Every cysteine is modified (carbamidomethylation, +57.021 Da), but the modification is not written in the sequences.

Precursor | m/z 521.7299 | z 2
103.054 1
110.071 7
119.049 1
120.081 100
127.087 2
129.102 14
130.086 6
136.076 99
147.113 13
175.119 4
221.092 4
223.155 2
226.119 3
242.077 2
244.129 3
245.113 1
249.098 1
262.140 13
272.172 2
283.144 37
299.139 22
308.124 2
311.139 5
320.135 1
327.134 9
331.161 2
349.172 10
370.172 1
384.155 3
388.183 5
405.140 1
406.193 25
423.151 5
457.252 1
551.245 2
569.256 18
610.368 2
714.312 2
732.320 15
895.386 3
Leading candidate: FYYYGSDK
Match confidence: 99%
Elemental formula: C51H63N9O15
Protein match: Src kinase-associated phosphoprotein 2 (SKAP2, O75563)
Residues: 149-156
Observed mass: 1041.445 Da
Peak identities: 120.081 Imm-F | 129.102 y1-H2O | 130.086 y1-NH3 | 136.076 Imm-Y | 147.113 y1 | 221.092 internal YG | 244.129 y2-H2O | 245.113 y2-NH3 | 262.140 y2 | 283.144 a2 | 299.139 internal YY-CO | 308.124 internal YGS | 311.139 b2 | 327.134 internal YY | 331.161 y3-H2O | 349.172 y3 | 384.155 internal YYG | 388.183 y4-H2O | 406.193 y4 | 423.151 internal YGSD | 551.245 y5-H2O | 569.256 y5 | 714.312 y6-H2O | 732.320 y6 | 895.386 y7

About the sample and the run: The sample was sourced from Homo sapiens. For these spectra the fragmentation method was HCD.